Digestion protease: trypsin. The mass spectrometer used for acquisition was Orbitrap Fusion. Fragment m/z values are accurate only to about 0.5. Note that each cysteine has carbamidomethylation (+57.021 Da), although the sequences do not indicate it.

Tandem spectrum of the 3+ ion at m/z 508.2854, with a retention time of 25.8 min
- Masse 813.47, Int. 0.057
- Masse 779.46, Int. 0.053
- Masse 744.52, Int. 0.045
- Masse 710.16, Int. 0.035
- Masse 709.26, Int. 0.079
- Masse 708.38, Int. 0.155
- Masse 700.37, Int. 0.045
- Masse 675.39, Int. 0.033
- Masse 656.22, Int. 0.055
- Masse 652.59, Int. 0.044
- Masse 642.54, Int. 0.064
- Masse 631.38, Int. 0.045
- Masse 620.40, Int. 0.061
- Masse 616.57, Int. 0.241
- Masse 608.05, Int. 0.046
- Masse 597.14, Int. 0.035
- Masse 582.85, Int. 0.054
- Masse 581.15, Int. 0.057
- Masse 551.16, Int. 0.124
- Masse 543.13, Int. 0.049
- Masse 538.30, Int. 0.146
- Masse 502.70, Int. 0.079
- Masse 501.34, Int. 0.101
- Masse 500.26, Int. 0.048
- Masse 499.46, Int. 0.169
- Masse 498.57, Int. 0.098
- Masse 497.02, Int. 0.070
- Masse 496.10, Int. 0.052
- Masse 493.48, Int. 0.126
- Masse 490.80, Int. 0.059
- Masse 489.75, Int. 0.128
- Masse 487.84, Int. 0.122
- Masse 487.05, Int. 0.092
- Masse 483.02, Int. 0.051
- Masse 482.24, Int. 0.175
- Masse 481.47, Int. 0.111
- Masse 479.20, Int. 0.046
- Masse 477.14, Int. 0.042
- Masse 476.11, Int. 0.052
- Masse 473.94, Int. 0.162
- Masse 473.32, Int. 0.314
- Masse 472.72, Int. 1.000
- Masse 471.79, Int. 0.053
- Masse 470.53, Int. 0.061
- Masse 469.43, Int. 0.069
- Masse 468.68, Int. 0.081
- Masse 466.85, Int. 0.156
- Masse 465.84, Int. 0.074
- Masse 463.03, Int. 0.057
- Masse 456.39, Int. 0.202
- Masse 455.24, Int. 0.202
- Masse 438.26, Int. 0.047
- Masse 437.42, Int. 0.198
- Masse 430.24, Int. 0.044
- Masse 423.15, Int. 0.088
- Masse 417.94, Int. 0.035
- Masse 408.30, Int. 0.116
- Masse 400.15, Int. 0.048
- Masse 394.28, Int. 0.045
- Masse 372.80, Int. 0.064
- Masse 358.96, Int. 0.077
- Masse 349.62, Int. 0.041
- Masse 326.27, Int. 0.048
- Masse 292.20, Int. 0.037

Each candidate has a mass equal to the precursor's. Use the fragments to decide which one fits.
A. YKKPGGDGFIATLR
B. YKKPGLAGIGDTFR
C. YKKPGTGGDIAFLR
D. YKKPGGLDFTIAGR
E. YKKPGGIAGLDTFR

E, YKKPGGIAGLDTFR. Series b and y, matched ions: 4 for A, 8 for B, 3 for C, 7 for D and 13 for E.

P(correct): 0.99
What each peak is:
423.15: y3+
538.30: y4+
708.38: y6+
779.46: y7+
616.57: y12++
292.20: b2+
631.38: b6+
744.52: b7+
408.30: b8++
493.48: b10++
551.16: b11++
709.26: y6+ M+1